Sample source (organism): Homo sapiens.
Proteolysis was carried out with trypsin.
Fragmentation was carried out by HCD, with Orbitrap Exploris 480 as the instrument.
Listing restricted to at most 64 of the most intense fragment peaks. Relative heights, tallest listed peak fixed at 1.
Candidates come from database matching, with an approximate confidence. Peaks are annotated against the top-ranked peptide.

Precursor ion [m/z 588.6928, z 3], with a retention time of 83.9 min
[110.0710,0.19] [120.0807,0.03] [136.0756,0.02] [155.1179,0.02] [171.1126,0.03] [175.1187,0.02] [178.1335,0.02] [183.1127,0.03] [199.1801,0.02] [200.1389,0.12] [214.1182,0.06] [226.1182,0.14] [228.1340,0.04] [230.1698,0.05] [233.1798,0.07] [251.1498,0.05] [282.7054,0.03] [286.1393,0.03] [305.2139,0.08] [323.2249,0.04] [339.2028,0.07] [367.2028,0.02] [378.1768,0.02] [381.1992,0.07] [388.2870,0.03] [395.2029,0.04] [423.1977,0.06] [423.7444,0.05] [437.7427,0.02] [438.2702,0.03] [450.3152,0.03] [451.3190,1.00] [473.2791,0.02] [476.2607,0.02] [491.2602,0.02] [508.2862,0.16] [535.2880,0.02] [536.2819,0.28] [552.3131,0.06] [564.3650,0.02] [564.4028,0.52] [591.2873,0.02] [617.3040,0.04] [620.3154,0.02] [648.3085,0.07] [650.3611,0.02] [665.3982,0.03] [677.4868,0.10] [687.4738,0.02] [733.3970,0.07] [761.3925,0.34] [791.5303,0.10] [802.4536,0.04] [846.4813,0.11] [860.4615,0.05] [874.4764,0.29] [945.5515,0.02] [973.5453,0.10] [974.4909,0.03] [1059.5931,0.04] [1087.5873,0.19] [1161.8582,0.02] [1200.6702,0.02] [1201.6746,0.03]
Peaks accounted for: 451.3190 -> y1 +K[+304.2071], 564.4028 -> y2 +L, 282.7054 -> y2++, 677.4868 -> y3 +L, 791.5303 -> y4 +N, 171.1126 -> b2 +IG, 286.1393 -> b3 +D, 536.2819 -> b5 +LH, 761.3925 -> b7 +PQ, 381.1992 -> b7++, 874.4764 -> b8 +I, 437.7427 -> b8++, 973.5453 -> b9 +V, 1087.5873 -> b10 +N, 1200.6702 -> b11 +L, 535.2880 -> b10-H2O++, 508.2862 -> a5, 733.3970 -> a7, 846.4813 -> a8, 945.5515 -> a9, 1059.5931 -> a10, 200.1389 -> internal NL-CO, 214.1182 -> internal VN, 226.1182 -> internal PQ, 228.1340 -> internal NL, 251.1498 -> internal LH, 339.2028 -> internal PQI, 423.1977 -> internal GDLH, 438.2702 -> internal PQIV, 476.2607 -> internal LHPQ, 552.3131 -> internal PQIVN, 665.3982 -> internal PQIVNL, 110.0710 -> imm H, 305.2139 -> tag ion, 1201.6746 -> b11 isotope
Likeliest peptide: IGDLHPQIVNLLK[+304.2071] (confidence 0.98)
Mods: a TMTpro tag on K13; Monoisotopic mass: 1763.0630 Da; Explained intensity: 83%; Source protein: Collagen alpha-3(VI) chain (COL6A3, P12111); Residues: 1002-1014; Organism: Homo sapiens; Observed mass: 1763.057 Da